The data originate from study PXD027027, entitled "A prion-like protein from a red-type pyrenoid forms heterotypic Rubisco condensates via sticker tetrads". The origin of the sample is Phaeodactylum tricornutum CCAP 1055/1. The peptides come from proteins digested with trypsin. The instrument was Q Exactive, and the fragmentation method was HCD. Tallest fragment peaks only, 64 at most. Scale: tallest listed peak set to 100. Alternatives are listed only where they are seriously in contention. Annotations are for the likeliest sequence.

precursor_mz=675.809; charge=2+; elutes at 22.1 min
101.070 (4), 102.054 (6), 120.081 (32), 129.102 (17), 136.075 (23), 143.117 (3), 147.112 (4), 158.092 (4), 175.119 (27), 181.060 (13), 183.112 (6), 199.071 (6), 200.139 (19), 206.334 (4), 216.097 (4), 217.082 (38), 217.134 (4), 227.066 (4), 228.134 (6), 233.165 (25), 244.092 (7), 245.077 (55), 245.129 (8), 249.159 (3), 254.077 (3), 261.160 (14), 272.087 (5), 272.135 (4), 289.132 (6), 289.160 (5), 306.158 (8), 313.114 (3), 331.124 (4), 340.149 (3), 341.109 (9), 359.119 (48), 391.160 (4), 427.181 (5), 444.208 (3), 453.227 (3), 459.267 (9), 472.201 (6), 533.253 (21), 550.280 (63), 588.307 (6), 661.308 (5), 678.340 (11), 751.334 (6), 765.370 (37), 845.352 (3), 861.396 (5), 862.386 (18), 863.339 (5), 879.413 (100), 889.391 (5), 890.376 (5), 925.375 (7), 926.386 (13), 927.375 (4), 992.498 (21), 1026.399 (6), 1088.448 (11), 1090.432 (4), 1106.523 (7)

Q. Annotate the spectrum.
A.
* 175.12 = y1
* 306.16 = y2
* 453.23 = y3
* 550.28 = y4
* 678.34 = y5
* 765.37 = y6
* 879.41 = y7
* 992.50 = y8
* 245.08 = b2
* 359.12 = b3
* 472.20 = b4
* 158.09 = y1-17
* 289.13 = y2-17
* 533.25 = y4-17
* 661.31 = y5-17
* 861.40 = y7-18
* 862.39 = y7-17
* 227.07 = b2-18
* 341.11 = b3-18
* 217.08 = a2
* 331.12 = a3
* 444.21 = a4
* 200.14 = internal NI-28
* 216.10 = internal SQ
* 217.13 = internal PF-28
* 228.13 = internal NI
* 244.09 = internal EN
* 245.13 = internal PF
* 101.07 = imm(Q)
* 102.05 = imm(E)
* 120.08 = imm(F)

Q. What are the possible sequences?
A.
- DENINSQPFMR [very high, 99%]

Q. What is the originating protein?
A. Ribulose bisphosphate carboxylase large chain (rbcL, Q9TK52), residues 207 to 217.

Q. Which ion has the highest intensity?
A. Peak m/z 879.413 -> y7: the last 7 residues (NSQPFMR), charge 1+.

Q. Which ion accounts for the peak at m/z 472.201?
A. The annotation at m/z 472.201 is b4, which stands for the first 4 residues (DENI), charge 1+.

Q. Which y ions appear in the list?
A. y1, y2, y3, y4, y5, y6, y7 and y8.